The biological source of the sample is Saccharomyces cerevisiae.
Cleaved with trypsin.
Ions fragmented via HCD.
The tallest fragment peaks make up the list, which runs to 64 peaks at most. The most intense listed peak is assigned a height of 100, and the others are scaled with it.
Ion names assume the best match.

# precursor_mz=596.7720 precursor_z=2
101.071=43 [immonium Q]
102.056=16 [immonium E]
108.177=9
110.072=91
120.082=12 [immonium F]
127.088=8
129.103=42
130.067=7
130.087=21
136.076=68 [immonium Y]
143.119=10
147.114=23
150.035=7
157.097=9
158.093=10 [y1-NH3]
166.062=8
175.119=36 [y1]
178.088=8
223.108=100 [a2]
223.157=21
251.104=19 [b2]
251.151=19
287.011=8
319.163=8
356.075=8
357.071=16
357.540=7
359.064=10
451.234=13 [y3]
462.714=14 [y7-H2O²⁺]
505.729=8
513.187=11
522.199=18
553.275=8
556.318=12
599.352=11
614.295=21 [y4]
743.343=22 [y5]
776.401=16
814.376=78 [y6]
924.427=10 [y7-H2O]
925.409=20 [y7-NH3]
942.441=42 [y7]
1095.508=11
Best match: SYQAEYFER [high]
PTMs: none | Formula: C54H73N13O18 | Theoretical neutral mass: 1191.5197 Da | Error: +8.2 ppm | Share of listed intensity explained: 55% | Bond coverage: 6 of 8 | Neutral mass: 1191.529 Da